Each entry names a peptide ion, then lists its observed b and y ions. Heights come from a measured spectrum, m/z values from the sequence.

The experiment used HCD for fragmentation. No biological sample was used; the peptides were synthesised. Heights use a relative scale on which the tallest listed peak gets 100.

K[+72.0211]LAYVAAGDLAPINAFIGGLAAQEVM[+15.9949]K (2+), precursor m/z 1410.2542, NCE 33
294.1482[16%] y_2
314.2074[38%] b_2
385.2445[100%] b_3
393.2166[9%] y_3
522.2592[10%] y_4
548.3079[28%] b_4
647.3763[15%] b_5
650.3178[11%] y_5
718.4134[13%] b_6
721.3549[21%] y_6
789.4505[6%] b_7
792.3920[19%] y_7
846.4720[2%] b_8
905.4761[6%] y_8
961.4989[12%] b_9
962.4976[17%] y_9
987.5219[2%] y_19++
1019.5190[42%] y_10
1074.5830[5%] b_10
1132.6030[14%] y_11
1136.6039[2%] y_23++
1145.6201[5%] b_11
1279.6715[11%] y_12
1350.7086[6%] y_13
1464.7516[10%] y_14
1674.8883[32%] y_16
1745.9254[7%] y_17

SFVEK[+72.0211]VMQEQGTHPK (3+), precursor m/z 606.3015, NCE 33
147.1128[12%] y_1
235.1077[100%] b_2
244.1656[58%] y_2
332.1711[3%] b_5++
334.1761[15%] b_3
334.1797[15%] y_6++
381.2245[19%] y_3
462.7303[3%] y_8++
463.2187[8%] b_4
482.2722[6%] y_4
528.2505[10%] y_9++
539.2936[41%] y_5
575.7761[3%] b_9++
577.7848[8%] y_10++
663.3348[14%] b_5
667.3522[25%] y_6
677.8428[23%] y_11++
742.3641[16%] y_12++
762.4033[14%] b_6
791.8983[20%] y_13++
796.3948[53%] y_7
865.4326[2%] y_14++
924.4534[44%] y_8
1055.4939[97%] y_9
1154.5623[51%] y_10
1354.6783[10%] y_11
1483.7209[1%] y_12

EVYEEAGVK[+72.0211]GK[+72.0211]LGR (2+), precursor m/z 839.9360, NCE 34
175.1190[30%] y_1
229.1183[32%] b_2
232.1404[21%] y_2
345.2245[16%] y_3
392.1816[7%] b_3
521.2242[8%] b_4
545.3406[7%] y_4
602.3621[53%] y_5
778.3254[6%] b_7
802.4781[68%] y_6
901.5466[21%] y_7
958.5680[100%] y_8
1029.6051[74%] y_9
1158.6477[51%] y_10
1287.6903[33%] y_11
1450.7537[22%] y_12

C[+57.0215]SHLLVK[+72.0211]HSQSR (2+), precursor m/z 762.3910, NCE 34
175.1190[7%] y_1
262.1510[4%] y_2
390.2096[4%] y_3
457.2462[2%] y_7++
477.2416[18%] y_4
570.3302[7%] y_9++
611.2970[1%] b_5
614.3005[34%] y_5
638.8597[26%] y_10++
682.3757[8%] y_11++
814.4166[60%] y_6
913.4850[65%] y_7
1026.5691[100%] y_8
1139.6531[54%] y_9
1276.7120[8%] y_10

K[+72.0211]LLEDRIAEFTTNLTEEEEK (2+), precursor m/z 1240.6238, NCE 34
147.1128[48%] y_1
276.1554[42%] y_2
314.2074[37%] b_2
427.2915[26%] b_3
534.2406[93%] y_4
663.2832[56%] y_5
764.3309[59%] y_6
827.4622[25%] b_6
905.4469[21%] y_15++
940.5462[24%] b_7
1011.5833[29%] b_8
1140.6259[100%] b_9
1287.6943[69%] b_10
1388.7421[29%] b_11
1489.7897[27%] b_12
1603.8326[46%] b_13
1653.7854[23%] y_14
1716.9166[42%] b_14

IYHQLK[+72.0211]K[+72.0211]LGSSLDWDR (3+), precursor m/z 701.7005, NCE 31
175.1190[42%] y_1
277.1547[2%] b_2
290.1459[3%] y_2
328.1818[2%] b_5++
352.6718[2%] y_5++
396.1878[3%] y_6++
414.2136[4%] b_3
428.2398[11%] b_6++
439.7038[1%] y_7++
476.2252[35%] y_3
524.7565[3%] y_9++
528.2979[21%] b_7++
542.2722[22%] b_4
584.8398[1%] b_8++
591.2521[36%] y_4
613.3506[1%] b_9++
624.8146[4%] y_10++
655.3562[27%] b_5
656.8666[1%] b_10++
700.3826[1%] b_11++
704.3362[17%] y_5
724.8726[1%] y_11++
781.4147[1%] y_12++
791.3682[33%] y_6
814.4381[5%] b_13++
855.4723[48%] b_6
878.4003[27%] y_7
935.4218[100%] y_8
1048.5059[25%] y_9
1055.5884[33%] b_7
1168.6725[4%] b_8
1248.6219[6%] y_10
1312.7260[1%] b_10
1627.8690[1%] b_13

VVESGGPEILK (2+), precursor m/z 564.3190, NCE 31
147.1128[25%] y_1
199.1441[82%] b_2
260.1969[15%] y_2
300.1918[7%] y_5++
328.1867[9%] b_3
328.7025[3%] y_6++
357.2133[1%] y_7++
373.2809[8%] y_3
400.7292[1%] y_8++
415.2187[3%] b_4
465.2505[2%] y_9++
502.3235[2%] y_4
514.7848[2%] y_10++
599.3763[12%] y_5
656.3978[9%] y_6
713.4192[30%] y_7
800.4512[63%] y_8
868.4411[1%] b_9
929.4938[100%] y_9
981.5251[1%] b_10
1028.5623[6%] y_10

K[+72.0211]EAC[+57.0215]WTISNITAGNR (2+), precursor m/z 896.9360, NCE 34
175.1190[41%] y_1
330.1660[61%] b_2
346.1833[18%] y_3
401.2031[73%] b_3
417.2205[18%] y_4
518.2681[42%] y_5
631.3522[15%] y_6
745.3951[32%] y_7
832.4272[93%] y_8
945.5112[64%] y_9
1046.5588[100%] y_10
1232.6382[72%] y_11
1504.7101[5%] b_13

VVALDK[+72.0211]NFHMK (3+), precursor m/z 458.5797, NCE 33
147.1128[49%] y_1
199.1441[37%] b_2
270.1812[9%] b_3
278.1533[35%] y_2
415.2122[42%] y_3
438.7234[15%] y_6++
496.2369[23%] y_7++
552.7789[18%] y_8++
562.2806[26%] y_4
588.2975[9%] y_9++
676.3235[36%] y_5
876.4396[40%] y_6
991.4666[100%] y_7
1104.5507[16%] y_8

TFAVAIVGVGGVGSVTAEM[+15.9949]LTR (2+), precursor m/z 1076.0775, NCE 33
175.1190[86%] y_1
249.1234[57%] b_2
320.1605[100%] b_3
419.2289[56%] b_4
490.2660[60%] b_5
759.4399[31%] b_8
1080.5354[46%] y_10
1236.6252[41%] y_12
1293.6467[71%] y_13
1449.7366[61%] y_15

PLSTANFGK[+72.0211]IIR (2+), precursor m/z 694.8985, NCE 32
175.1190[56%] y_1
211.1441[59%] b_2
288.2030[14%] y_2
298.1761[33%] b_3
399.2238[12%] b_4
401.2871[4%] y_3
470.2609[5%] b_5
495.7902[2%] y_8++
551.3006[3%] b_10++
584.3038[3%] b_6
601.4032[4%] y_4
658.4246[31%] y_5
731.3723[2%] b_7
805.4930[24%] y_6
919.5359[26%] y_7
988.5098[2%] b_9
990.5731[35%] y_8
1091.6207[40%] y_9
1101.5939[1%] b_10
1178.6528[100%] y_10
1214.6780[1%] b_11
1291.7368[21%] y_11

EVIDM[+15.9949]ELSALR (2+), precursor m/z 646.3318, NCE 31
175.1190[51%] y_1
229.1183[100%] b_2
288.2030[19%] y_2
359.2401[25%] y_3
418.2207[20%] y_7++
446.2722[63%] y_4
457.2293[5%] b_4
475.7342[10%] y_8++
532.2762[17%] y_9++
559.3562[67%] y_5
581.8105[2%] y_10++
688.3988[67%] y_6
835.4342[29%] y_7
950.4612[81%] y_8
1063.5452[35%] y_9